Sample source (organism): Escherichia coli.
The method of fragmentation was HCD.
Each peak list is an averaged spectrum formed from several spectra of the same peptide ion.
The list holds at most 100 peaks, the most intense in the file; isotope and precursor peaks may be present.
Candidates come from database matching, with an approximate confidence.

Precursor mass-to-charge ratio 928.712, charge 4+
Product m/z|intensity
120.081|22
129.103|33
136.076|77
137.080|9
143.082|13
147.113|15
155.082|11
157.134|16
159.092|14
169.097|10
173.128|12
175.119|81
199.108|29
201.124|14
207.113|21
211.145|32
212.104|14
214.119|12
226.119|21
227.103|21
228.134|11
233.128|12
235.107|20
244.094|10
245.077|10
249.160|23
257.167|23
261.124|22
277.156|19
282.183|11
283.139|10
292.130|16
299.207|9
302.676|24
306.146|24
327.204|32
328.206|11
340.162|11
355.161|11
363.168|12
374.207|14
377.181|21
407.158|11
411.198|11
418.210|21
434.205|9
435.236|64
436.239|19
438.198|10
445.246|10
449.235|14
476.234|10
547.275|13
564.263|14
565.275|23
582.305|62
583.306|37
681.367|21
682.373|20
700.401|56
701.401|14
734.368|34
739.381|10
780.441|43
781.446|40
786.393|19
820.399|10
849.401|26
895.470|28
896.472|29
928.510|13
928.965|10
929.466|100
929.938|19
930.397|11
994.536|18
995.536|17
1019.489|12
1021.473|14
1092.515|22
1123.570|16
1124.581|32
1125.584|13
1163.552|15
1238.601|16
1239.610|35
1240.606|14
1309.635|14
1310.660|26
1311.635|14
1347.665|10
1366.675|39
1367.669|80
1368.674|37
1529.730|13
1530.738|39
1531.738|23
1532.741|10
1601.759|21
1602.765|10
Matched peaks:
  147.113 y1 +K
  449.235 y4 +SNT
  564.263 y5 +D
  734.368 y7 +GI
  849.401 y8 +N[Deamidated]
  1021.473 y10 +TA
  1092.515 y11 +A
  1163.552 y12 +A
  1347.665 y14 +AL
  244.094 b3 +AGD
  129.103 y1-H2O
Peptide: AGDLGQLVAGQIMQSPAGQTQQGQALAATAN[Deamidated]GIDSNTK, 0.90
Mods: deamidation on N31
Molecular formula: C153H255N47O58S
Matched intensity: 9%
Protein: Long-chain fatty acid transport protein (fadL, P10384)
Position in protein: 184-221
Species: Escherichia coli
Residues whose order the peaks leave open: A1-D3, L4-Q24, A25-L26, T29-A30, G32-I33, S35-T37